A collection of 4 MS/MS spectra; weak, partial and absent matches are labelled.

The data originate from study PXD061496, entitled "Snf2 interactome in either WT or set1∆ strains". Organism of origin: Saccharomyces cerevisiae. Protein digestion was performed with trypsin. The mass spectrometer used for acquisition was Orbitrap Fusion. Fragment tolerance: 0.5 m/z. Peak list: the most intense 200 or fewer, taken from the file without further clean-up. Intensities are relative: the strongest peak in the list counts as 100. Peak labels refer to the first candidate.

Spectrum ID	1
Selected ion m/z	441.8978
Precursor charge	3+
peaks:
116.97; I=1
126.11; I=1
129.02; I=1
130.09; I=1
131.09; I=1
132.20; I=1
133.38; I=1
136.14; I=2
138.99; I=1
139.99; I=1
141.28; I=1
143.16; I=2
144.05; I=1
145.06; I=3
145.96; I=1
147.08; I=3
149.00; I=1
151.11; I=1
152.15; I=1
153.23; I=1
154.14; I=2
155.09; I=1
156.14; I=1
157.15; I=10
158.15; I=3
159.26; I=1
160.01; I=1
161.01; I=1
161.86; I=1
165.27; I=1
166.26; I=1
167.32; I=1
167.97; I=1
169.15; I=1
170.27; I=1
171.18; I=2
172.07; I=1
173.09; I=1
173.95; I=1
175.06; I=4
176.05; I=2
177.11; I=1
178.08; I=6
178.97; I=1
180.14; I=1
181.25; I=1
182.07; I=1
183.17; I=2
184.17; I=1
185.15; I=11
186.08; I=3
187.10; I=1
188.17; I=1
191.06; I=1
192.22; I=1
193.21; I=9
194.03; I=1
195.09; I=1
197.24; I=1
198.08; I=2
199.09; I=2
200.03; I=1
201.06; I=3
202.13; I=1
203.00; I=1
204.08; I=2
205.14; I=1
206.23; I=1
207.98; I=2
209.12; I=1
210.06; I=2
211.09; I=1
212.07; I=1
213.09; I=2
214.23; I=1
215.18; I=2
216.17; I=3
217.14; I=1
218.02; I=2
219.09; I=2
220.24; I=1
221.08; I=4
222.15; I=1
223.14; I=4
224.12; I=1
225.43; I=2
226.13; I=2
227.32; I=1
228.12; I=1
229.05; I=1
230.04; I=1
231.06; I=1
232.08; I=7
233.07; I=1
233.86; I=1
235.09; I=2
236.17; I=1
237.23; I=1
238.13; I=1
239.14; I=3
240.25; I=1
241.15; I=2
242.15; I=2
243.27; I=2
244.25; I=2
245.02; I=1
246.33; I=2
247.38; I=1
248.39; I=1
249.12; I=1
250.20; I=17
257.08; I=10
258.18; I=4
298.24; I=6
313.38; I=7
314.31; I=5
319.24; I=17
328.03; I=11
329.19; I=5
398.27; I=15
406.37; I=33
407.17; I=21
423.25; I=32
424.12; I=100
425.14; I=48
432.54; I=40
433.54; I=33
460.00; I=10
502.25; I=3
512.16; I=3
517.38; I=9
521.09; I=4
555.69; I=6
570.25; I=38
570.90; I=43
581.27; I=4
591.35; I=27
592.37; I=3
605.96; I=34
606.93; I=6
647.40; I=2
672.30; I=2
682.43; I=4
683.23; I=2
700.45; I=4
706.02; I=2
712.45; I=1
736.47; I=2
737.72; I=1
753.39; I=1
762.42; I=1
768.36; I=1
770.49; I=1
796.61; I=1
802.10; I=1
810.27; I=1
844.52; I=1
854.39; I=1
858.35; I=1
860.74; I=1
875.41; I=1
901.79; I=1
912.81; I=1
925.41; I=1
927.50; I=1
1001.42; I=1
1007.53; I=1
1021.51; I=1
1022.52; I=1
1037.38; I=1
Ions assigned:
mz,ion
147.08,y1 +K
581.27,y5
570.25,y10²⁺
605.96,y11²⁺ +A
185.15,b2 +IA
157.15,a2
398.27,y11-H2O³⁺ or y7²⁺
136.14,imm Y
Sequence: IAVDESKDYVGK 0.90
Modifications: none
Calculated monoisotopic mass: 1322.6718 Da
Precursor error: -0.2 ppm
Explained intensity: 15%
Backbone bonds with an ion: 4 of 11
Taxon: Saccharomyces cerevisiae
Observed mass: 1322.672 Da

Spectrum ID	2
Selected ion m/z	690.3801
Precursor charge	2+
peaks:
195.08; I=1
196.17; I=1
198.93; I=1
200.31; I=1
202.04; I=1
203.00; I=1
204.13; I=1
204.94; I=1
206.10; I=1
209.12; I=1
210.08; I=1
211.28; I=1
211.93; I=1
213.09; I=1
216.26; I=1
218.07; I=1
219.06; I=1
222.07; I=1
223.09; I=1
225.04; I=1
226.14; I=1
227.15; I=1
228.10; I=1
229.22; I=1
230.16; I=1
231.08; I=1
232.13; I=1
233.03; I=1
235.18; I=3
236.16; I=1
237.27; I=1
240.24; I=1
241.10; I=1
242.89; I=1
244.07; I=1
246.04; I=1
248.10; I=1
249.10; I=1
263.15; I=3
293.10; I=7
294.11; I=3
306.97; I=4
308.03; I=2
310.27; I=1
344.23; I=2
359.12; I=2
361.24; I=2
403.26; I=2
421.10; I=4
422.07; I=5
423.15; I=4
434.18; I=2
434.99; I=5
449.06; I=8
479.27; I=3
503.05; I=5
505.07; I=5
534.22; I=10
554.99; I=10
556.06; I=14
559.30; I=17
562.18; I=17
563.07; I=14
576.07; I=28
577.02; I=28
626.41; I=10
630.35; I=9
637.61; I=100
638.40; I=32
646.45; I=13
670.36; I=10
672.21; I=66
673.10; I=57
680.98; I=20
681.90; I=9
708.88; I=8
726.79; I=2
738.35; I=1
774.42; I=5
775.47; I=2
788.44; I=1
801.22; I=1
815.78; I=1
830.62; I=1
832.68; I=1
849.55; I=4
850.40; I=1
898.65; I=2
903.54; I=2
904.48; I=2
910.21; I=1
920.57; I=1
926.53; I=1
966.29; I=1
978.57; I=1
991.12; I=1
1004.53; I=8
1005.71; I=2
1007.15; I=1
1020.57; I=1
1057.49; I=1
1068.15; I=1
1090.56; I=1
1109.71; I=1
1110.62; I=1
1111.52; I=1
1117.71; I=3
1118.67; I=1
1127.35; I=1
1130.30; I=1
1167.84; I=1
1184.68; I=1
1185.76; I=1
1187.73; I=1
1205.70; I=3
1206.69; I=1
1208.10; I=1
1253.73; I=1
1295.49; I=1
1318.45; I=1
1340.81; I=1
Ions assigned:
mz,ion
403.26,y3 +IDR
646.45,y5 +DK
774.42,y6 +K
1004.53,y8 +TE
503.05,y8²⁺
1117.71,y9 +I
559.30,y9²⁺
263.15,b2 +YV
849.55,b7
1205.70,b10 +KID
235.18,a2
775.47,y6 M+1
850.40,b7 M+1
1005.71,y8 M+1
1118.67,y9 M+1
1206.69,b10 M+1
Sequence: YVITEKDKIDR 0.90
Modifications: none
Calculated monoisotopic mass: 1378.7456 Da
Precursor error: +0.0 ppm
Explained intensity: 12%
Backbone bonds with an ion: 7 of 10
Taxon: Saccharomyces cerevisiae
Observed mass: 1378.746 Da

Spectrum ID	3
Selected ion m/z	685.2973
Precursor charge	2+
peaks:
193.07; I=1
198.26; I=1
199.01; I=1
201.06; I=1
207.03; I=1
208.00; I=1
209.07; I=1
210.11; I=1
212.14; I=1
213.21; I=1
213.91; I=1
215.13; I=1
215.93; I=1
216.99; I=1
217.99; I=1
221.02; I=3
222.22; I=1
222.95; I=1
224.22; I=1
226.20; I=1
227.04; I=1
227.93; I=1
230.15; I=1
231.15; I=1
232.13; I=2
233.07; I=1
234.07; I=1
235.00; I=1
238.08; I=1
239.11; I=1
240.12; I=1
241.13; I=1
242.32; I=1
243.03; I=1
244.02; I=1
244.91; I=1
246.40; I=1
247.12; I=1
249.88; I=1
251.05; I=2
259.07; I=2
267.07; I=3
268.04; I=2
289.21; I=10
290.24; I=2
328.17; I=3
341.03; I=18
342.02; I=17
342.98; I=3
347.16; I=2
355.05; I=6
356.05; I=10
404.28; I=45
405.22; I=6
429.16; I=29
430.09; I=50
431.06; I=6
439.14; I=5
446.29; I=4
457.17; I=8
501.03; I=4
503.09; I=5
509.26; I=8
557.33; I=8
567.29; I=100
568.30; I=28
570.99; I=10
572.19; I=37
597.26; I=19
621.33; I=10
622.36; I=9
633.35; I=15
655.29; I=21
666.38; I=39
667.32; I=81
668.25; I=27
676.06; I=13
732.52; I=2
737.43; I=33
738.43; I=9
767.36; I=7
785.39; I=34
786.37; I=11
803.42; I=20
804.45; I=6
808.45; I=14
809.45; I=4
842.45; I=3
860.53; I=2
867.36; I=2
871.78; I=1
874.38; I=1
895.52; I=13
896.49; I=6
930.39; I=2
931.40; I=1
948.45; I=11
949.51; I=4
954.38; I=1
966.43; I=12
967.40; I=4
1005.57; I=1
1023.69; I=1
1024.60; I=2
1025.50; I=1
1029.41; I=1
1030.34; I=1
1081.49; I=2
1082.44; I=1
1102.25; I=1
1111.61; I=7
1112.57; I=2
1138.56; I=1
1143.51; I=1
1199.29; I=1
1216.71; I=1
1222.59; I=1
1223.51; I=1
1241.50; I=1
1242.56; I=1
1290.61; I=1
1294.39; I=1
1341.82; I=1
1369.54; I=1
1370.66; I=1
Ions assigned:
mz,ion
567.29,y5
621.33,y11²⁺
503.09,b4
803.42,b7 +GGW
860.53,b8 +G
785.39,b7-H2O
842.45,b8-H2O
676.06,parent-H2O²⁺
568.30,y5 M+1
804.45,b7 M+1
Sequence: QMKDGGWGESM[Oxidation]K 0.75 or QM[Oxidation]KDGGWGESMK 0.15
The site of the modification is ambiguous.
Taxon: Saccharomyces cerevisiae
Observed mass: 1368.580 Da

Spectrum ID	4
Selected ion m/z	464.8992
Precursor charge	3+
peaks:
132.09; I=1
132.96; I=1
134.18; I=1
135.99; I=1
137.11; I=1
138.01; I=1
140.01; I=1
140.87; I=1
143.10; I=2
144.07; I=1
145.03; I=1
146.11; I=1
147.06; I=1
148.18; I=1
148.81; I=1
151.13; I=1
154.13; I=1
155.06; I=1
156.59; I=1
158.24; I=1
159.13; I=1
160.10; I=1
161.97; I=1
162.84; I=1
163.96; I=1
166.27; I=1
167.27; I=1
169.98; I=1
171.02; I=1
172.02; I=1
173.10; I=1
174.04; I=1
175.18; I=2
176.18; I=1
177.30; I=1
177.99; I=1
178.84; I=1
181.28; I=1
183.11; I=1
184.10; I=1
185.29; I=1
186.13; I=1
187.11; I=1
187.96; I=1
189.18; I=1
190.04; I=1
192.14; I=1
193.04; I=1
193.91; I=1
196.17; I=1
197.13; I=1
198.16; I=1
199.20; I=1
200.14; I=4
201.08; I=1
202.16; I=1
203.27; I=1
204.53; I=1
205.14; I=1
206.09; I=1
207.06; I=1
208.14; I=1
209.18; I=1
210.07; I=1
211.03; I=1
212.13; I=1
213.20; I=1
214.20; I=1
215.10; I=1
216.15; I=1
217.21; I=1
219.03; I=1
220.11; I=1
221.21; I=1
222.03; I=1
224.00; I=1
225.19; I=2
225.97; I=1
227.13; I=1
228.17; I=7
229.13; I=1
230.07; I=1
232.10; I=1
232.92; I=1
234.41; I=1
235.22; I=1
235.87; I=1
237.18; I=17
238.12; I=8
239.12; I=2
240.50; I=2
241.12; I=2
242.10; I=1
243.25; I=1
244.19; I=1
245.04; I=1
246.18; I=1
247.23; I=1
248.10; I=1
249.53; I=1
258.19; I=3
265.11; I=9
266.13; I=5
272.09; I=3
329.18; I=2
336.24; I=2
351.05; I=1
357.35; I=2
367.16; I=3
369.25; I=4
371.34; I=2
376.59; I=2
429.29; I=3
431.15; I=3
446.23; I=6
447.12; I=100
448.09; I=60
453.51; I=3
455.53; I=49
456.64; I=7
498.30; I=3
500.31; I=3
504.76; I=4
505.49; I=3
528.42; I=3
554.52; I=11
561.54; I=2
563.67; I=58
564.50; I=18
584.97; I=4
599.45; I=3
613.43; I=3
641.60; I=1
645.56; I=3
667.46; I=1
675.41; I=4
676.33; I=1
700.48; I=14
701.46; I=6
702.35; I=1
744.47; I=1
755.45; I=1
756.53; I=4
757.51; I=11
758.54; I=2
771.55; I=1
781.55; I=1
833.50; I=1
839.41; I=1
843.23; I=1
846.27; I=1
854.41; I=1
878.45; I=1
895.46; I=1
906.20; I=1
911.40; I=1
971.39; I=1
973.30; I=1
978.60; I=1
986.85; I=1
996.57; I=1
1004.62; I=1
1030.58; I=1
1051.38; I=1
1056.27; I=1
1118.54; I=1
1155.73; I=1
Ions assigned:
mz,ion
369.25,y3 +GHR
498.30,y4 +E
613.43,y5 +D
554.52,y9²⁺
258.19,a2
237.18,y6-H2O³⁺ or y6-NH3³⁺
Sequence: WVHMIIDEGHR 0.90
Modifications: none
Calculated monoisotopic mass: 1391.6768 Da
Precursor error: -0.8 ppm
Explained intensity: 8%
Backbone bonds with an ion: 4 of 10
Taxon: Saccharomyces cerevisiae
Observed mass: 1391.676 Da